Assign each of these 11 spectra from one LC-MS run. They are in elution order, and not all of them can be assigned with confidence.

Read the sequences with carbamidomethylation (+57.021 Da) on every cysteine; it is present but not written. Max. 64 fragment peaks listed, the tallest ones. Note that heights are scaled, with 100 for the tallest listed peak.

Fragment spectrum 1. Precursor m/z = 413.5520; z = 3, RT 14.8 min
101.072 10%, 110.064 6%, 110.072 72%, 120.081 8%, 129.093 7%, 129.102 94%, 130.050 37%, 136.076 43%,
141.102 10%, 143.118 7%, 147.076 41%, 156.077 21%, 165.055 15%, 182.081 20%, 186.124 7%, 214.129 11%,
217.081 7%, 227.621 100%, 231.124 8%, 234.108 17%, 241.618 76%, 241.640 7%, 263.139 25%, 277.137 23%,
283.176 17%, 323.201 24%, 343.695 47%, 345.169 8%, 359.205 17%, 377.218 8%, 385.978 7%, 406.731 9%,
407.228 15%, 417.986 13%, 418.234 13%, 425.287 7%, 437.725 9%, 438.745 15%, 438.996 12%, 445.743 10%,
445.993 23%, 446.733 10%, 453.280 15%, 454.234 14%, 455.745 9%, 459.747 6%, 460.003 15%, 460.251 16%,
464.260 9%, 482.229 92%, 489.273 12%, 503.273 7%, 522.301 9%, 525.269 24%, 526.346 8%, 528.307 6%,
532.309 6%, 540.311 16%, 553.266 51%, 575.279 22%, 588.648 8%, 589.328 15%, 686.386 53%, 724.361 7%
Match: no confident match

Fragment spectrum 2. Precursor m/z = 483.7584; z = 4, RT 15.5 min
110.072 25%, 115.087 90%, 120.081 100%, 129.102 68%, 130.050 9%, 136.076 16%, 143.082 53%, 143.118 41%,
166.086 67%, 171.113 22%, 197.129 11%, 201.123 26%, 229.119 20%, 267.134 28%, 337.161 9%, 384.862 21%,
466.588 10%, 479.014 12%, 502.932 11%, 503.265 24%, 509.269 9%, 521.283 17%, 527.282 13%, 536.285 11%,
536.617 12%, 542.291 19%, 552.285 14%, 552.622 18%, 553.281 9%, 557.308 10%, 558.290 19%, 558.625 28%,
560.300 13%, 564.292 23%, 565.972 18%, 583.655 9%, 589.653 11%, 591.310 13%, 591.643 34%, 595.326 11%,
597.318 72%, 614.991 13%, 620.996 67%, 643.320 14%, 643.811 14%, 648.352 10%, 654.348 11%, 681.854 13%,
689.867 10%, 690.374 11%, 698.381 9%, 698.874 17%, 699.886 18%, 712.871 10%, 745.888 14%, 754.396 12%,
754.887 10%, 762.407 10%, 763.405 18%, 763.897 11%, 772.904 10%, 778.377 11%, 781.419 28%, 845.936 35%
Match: AAVEAKKERMSKHAQTF, probability 98%
Modified residues: none; Theoretical neutral mass: 1931.0047 Da; Bonds covered: 9 of 16; Protein's organism: Homo sapiens; Order not fixed by the main ion series: K7-E8, R9-Q15
Annotated peaks:
110.072 25% <immonium H>, 115.087 90% <a2>, 120.081 100% <immonium F>, 129.102 68% <unassigned>, 130.050 9% <unassigned>, 136.076 16% <unassigned>, 143.082 53% <b2>, 143.118 41% <int. AV-CO>,
166.086 67% <y1>, 171.113 22% <int. AV>, 197.129 11% <unassigned>, 201.123 26% <int. VE-CO>, 229.119 20% <int. VE>, 267.134 28% <y2>, 337.161 9% <int. HAQ>, 384.862 21% <unassigned>,
466.588 10% <unassigned>, 479.014 12% <unassigned>, 502.932 11% <unassigned>, 503.265 24% <unassigned>, 509.269 9% <unassigned>, 521.283 17% <y13 3+>, 527.282 13% <unassigned>, 536.285 11% <unassigned>,
536.617 12% <unassigned>, 542.291 19% <unassigned>, 552.285 14% <unassigned>, 552.622 18% <unassigned>, 553.281 9% <y9 2+>, 557.308 10% <unassigned>, 558.290 19% <unassigned>, 558.625 28% <unassigned>,
560.300 13% <unassigned>, 564.292 23% <y14 3+>, 565.972 18% <unassigned>, 583.655 9% <unassigned>, 589.653 11% <b16 3+>, 591.310 13% <unassigned>, 591.643 34% <unassigned>, 595.326 11% <unassigned>,
597.318 72% <y15 3+>, 614.991 13% <unassigned>, 620.996 67% <y16 3+>, 643.320 14% <unassigned>, 643.811 14% <unassigned>, 648.352 10% <unassigned>, 654.348 11% <unassigned>, 681.854 13% <y11 2+>,
689.867 10% <unassigned>, 690.374 11% <unassigned>, 698.381 9% <unassigned>, 698.874 17% <unassigned>, 699.886 18% <unassigned>, 712.871 10% <unassigned>, 745.888 14% <y12 2+>, 754.396 12% <unassigned>,
754.887 10% <unassigned>, 762.407 10% <unassigned>, 763.405 18% <unassigned>, 763.897 11% <unassigned>, 772.904 10% <y13-NH3 2+>, 778.377 11% <unassigned>, 781.419 28% <y13 2+>, 845.936 35% <y14 2+>

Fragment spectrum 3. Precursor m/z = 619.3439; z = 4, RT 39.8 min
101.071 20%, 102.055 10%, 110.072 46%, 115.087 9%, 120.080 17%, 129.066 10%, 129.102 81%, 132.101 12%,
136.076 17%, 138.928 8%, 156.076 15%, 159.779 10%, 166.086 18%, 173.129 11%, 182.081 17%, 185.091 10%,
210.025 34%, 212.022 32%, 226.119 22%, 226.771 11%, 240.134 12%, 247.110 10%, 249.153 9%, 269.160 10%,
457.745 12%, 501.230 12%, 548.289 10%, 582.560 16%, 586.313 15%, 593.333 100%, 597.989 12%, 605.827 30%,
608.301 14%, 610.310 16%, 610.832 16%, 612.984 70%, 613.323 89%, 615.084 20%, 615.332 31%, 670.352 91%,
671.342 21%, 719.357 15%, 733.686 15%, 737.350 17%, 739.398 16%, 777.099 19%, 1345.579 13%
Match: unknown

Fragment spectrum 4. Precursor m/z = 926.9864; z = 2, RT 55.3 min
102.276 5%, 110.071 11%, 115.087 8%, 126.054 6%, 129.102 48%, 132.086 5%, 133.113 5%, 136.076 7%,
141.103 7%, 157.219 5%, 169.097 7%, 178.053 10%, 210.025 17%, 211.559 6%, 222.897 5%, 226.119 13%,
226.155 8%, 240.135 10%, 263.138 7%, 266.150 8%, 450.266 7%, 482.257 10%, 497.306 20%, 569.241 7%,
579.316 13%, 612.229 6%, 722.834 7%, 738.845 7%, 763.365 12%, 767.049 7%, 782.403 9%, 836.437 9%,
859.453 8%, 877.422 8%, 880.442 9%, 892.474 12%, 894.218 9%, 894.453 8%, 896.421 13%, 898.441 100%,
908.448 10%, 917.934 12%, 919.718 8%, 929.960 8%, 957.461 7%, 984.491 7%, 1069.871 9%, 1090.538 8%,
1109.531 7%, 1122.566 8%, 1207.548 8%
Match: unidentified

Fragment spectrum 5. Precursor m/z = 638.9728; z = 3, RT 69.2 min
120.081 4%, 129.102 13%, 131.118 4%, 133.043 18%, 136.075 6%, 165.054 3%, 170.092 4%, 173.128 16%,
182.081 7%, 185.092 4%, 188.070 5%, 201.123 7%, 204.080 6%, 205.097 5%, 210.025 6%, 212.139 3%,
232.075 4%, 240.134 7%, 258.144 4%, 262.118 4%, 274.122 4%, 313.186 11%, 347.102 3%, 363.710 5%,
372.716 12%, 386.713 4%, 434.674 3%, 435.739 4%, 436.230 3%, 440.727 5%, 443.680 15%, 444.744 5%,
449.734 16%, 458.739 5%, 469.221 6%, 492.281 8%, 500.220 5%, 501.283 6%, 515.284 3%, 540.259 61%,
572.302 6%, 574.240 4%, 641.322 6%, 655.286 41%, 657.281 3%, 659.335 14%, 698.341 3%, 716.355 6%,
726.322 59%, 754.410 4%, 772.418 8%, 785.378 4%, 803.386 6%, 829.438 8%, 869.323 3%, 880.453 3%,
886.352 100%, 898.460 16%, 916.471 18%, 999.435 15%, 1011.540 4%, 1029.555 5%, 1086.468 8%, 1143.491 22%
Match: PSKTSASIGSLCADARMY, probability 90%
Modified residues: only the fixed ones; Theoretical neutral mass: 1913.8975 Da; Bonds covered: 13 of 17; Order not fixed by the main ion series: P1-S2, T4-A6, R16-M17
Annotated peaks:
120.081 4% <unassigned>, 129.102 13% <unassigned>, 131.118 4% <unassigned>, 133.043 18% <immonium C(cam)>, 136.075 6% <immonium Y>, 165.054 3% <unassigned>, 170.092 4% <unassigned>, 173.128 16% <int. SI-CO>,
182.081 7% <y1>, 185.092 4% <b2>, 188.070 5% <unassigned>, 201.123 7% <int. SI>, 204.080 6% <int. CA-CO>, 205.097 5% <unassigned>, 210.025 6% <unassigned>, 212.139 3% <unassigned>,
232.075 4% <int. CA>, 240.134 7% <int. SIG-H2O>, 258.144 4% <int. SIG>, 262.118 4% <y4-NH3 2+>, 274.122 4% <int. LC>, 313.186 11% <b3>, 347.102 3% <int. CAD>, 363.710 5% <unassigned>,
372.716 12% <unassigned>, 386.713 4% <b8 2+>, 434.674 3% <y7-H2O 2+>, 435.739 4% <unassigned>, 436.230 3% <unassigned>, 440.727 5% <unassigned>, 443.680 15% <y7 2+>, 444.744 5% <unassigned>,
449.734 16% <b10-H2O 2+>, 458.739 5% <b10 2+>, 469.221 6% <y3>, 492.281 8% <unassigned>, 500.220 5% <y8 2+>, 501.283 6% <unassigned>, 515.284 3% <b11 2+>, 540.259 61% <y4>,
572.302 6% <b6>, 574.240 4% <unassigned>, 641.322 6% <b7-H2O>, 655.286 41% <y5>, 657.281 3% <unassigned>, 659.335 14% <b7>, 698.341 3% <unassigned>, 716.355 6% <unassigned>,
726.322 59% <y6>, 754.410 4% <b8-H2O>, 772.418 8% <b8>, 785.378 4% <unassigned>, 803.386 6% <unassigned>, 829.438 8% <b9>, 869.323 3% <y7-NH3>, 880.453 3% <unassigned>,
886.352 100% <y7>, 898.460 16% <b10-H2O>, 916.471 18% <b10>, 999.435 15% <y8>, 1011.540 4% <b11-H2O>, 1029.555 5% <b11>, 1086.468 8% <y9>, 1143.491 22% <y10>

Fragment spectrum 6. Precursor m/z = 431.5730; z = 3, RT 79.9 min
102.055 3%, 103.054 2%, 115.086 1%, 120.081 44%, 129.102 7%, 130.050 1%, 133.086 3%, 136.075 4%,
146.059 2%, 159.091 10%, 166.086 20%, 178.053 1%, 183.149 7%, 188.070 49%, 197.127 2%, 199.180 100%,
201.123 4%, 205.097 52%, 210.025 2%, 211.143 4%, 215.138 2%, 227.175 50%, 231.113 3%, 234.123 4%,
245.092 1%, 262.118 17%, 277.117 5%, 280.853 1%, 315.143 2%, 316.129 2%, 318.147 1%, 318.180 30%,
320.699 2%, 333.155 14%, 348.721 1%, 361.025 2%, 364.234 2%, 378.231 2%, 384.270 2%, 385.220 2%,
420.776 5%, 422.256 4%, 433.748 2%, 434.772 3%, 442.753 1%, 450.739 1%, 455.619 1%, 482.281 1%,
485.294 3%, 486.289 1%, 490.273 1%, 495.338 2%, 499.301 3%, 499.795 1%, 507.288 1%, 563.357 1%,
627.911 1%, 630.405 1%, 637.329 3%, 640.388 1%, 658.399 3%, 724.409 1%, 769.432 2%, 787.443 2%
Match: not identified

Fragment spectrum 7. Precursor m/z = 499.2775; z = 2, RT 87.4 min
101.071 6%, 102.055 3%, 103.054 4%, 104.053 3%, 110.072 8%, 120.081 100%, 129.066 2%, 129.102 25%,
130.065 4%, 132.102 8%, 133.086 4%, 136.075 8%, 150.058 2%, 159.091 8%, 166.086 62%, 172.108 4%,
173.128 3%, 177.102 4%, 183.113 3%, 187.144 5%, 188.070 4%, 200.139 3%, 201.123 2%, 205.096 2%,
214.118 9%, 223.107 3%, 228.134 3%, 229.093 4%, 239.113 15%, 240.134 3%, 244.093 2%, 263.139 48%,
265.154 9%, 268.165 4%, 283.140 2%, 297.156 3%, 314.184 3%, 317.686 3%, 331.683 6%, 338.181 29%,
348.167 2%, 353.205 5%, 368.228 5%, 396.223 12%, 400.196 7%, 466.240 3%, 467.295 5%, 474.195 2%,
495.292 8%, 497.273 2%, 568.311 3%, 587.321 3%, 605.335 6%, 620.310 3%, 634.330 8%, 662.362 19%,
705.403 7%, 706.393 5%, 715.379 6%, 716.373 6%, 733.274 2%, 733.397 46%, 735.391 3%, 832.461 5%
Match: THVPGIGAVF, probability 95%
Modified residues: none; Theoretical neutral mass: 996.5393 Da; Bonds covered: 6 of 9; Protein's organism: Homo sapiens; Order not fixed by the main ion series: T1-H2, P4-I6
Annotated peaks:
101.071 6% <int. GA-CO>, 102.055 3% <unassigned>, 103.054 4% <unassigned>, 104.053 3% <unassigned>, 110.072 8% <immonium H>, 120.081 100% <immonium F>, 129.066 2% <int. GA>, 129.102 25% <unassigned>,
130.065 4% <unassigned>, 132.102 8% <unassigned>, 133.086 4% <unassigned>, 136.075 8% <unassigned>, 150.058 2% <unassigned>, 159.091 8% <unassigned>, 166.086 62% <y1>, 172.108 4% <unassigned>,
173.128 3% <unassigned>, 177.102 4% <unassigned>, 183.113 3% <unassigned>, 187.144 5% <unassigned>, 188.070 4% <unassigned>, 200.139 3% <unassigned>, 201.123 2% <unassigned>, 205.096 2% <unassigned>,
214.118 9% <unassigned>, 223.107 3% <unassigned>, 228.134 3% <int. GIG>, 229.093 4% <unassigned>, 239.113 15% <b2>, 240.134 3% <unassigned>, 244.093 2% <unassigned>, 263.139 48% <unassigned>,
265.154 9% <y2>, 268.165 4% <int. PGI>, 283.140 2% <unassigned>, 297.156 3% <unassigned>, 314.184 3% <unassigned>, 317.686 3% <unassigned>, 331.683 6% <b7 2+>, 338.181 29% <b3>,
348.167 2% <unassigned>, 353.205 5% <unassigned>, 368.228 5% <unassigned>, 396.223 12% <int. PGIGA>, 400.196 7% <unassigned>, 466.240 3% <unassigned>, 467.295 5% <unassigned>, 474.195 2% <unassigned>,
495.292 8% <int. PGIGAV>, 497.273 2% <unassigned>, 568.311 3% <unassigned>, 587.321 3% <unassigned>, 605.335 6% <b6>, 620.310 3% <unassigned>, 634.330 8% <unassigned>, 662.362 19% <b7>,
705.403 7% <a8>, 706.393 5% <unassigned>, 715.379 6% <unassigned>, 716.373 6% <unassigned>, 733.274 2% <unassigned>, 733.397 46% <b8>, 735.391 3% <unassigned>, 832.461 5% <b9>

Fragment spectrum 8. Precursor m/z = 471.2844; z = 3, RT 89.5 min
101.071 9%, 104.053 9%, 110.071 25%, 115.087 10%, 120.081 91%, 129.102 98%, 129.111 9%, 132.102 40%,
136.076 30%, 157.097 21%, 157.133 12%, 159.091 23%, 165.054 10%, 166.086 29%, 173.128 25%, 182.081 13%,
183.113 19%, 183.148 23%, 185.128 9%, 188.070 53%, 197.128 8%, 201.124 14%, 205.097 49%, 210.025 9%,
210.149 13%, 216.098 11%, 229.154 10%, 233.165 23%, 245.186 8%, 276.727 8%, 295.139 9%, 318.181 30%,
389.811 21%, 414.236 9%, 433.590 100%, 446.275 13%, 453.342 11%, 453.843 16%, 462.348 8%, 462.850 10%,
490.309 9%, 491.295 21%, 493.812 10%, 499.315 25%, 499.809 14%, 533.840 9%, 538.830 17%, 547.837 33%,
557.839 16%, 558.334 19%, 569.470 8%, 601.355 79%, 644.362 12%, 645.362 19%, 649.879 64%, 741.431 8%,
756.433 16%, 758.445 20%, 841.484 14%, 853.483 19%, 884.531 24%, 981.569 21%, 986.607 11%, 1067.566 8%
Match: LPSQVSRVVKLW, probability 99%
Modified residues: none; Theoretical neutral mass: 1410.8347 Da; Bonds covered: 7 of 11; Protein's organism: Homo sapiens; Order not fixed by the main ion series: V5-V9
Annotated peaks:
101.071 9% <immonium Q>, 104.053 9% <unassigned>, 110.071 25% <unassigned>, 115.087 10% <unassigned>, 120.081 91% <unassigned>, 129.102 98% <unassigned>, 129.111 9% <unassigned>, 132.102 40% <unassigned>,
136.076 30% <unassigned>, 157.097 21% <unassigned>, 157.133 12% <unassigned>, 159.091 23% <immonium W>, 165.054 10% <unassigned>, 166.086 29% <unassigned>, 173.128 25% <unassigned>, 182.081 13% <unassigned>,
183.113 19% <unassigned>, 183.148 23% <a2>, 185.128 9% <unassigned>, 188.070 53% <unassigned>, 197.128 8% <unassigned>, 201.124 14% <unassigned>, 205.097 49% <y1>, 210.025 9% <unassigned>,
210.149 13% <unassigned>, 216.098 11% <unassigned>, 229.154 10% <unassigned>, 233.165 23% <unassigned>, 245.186 8% <unassigned>, 276.727 8% <unassigned>, 295.139 9% <unassigned>, 318.181 30% <y2>,
389.811 21% <unassigned>, 414.236 9% <unassigned>, 433.590 100% <y11 3+>, 446.275 13% <y3>, 453.342 11% <unassigned>, 453.843 16% <unassigned>, 462.348 8% <unassigned>, 462.850 10% <unassigned>,
490.309 9% <unassigned>, 491.295 21% <unassigned>, 493.812 10% <y8 2+>, 499.315 25% <unassigned>, 499.809 14% <unassigned>, 533.840 9% <unassigned>, 538.830 17% <b10-H2O 2+>, 547.837 33% <b10 2+>,
557.839 16% <y9 2+>, 558.334 19% <unassigned>, 569.470 8% <unassigned>, 601.355 79% <y10 2+>, 644.362 12% <unassigned>, 645.362 19% <unassigned>, 649.879 64% <y11 2+>, 741.431 8% <unassigned>,
756.433 16% <unassigned>, 758.445 20% <unassigned>, 841.484 14% <unassigned>, 853.483 19% <unassigned>, 884.531 24% <unassigned>, 981.569 21% <unassigned>, 986.607 11% <y8>, 1067.566 8% <unassigned>

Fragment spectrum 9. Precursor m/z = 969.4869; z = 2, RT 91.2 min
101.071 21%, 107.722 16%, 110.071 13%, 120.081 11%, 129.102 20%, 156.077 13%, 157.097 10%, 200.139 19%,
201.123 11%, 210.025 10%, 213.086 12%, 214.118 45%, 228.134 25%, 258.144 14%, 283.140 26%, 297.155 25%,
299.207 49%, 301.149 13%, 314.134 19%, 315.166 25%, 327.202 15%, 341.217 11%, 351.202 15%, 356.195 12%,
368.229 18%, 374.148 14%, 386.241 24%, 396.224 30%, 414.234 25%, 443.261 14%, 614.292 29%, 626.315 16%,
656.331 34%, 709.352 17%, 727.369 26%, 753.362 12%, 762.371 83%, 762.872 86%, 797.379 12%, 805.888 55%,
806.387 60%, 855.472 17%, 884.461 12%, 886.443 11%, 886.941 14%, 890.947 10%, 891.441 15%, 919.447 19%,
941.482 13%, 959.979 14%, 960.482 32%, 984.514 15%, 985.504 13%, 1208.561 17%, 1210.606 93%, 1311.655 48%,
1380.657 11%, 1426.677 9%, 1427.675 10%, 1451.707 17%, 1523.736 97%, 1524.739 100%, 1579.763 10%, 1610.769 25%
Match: no peptide assigned

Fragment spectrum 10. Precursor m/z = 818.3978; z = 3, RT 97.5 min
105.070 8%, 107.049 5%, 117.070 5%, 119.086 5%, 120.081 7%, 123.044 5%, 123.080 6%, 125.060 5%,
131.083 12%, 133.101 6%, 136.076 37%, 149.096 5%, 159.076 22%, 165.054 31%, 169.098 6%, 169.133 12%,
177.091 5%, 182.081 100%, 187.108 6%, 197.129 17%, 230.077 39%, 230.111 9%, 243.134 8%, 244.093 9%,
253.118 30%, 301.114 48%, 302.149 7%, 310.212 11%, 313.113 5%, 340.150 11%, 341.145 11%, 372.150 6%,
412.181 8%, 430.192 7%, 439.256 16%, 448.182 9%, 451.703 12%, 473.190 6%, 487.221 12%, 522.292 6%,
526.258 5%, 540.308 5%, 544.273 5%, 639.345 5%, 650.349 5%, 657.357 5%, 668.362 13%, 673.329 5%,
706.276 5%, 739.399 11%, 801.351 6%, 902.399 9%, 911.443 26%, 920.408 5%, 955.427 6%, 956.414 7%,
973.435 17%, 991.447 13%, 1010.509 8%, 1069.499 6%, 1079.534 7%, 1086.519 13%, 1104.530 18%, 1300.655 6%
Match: no confident match

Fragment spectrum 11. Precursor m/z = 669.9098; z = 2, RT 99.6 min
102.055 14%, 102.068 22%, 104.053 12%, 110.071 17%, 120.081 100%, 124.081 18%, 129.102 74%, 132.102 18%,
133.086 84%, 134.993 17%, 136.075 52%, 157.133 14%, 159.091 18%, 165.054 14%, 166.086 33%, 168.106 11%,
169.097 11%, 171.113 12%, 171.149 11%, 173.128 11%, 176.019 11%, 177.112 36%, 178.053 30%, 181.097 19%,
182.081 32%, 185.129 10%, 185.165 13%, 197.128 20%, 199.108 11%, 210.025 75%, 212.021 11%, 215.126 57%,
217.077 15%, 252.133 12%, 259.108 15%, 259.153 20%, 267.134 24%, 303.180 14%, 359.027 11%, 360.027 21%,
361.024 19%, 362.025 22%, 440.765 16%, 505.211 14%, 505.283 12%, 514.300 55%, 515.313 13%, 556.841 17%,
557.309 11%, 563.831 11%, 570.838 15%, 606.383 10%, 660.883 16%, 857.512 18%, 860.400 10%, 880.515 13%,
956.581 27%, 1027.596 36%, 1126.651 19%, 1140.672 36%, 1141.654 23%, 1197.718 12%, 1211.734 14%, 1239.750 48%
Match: unidentified

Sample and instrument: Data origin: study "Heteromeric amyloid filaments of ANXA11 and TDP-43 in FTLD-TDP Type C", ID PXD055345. Origin (species): Homo sapiens. Sample details: material: prefrontal cortex, sarkosyl-insoluble filament extract; clinical group: FTLD-TDP type C; extract: sarkosyl-insoluble, chymotrypsin digest; fraction: 4. Protease: chymotrypsin. Fragment spectra were generated by HCD and measured on Q Exactive Plus.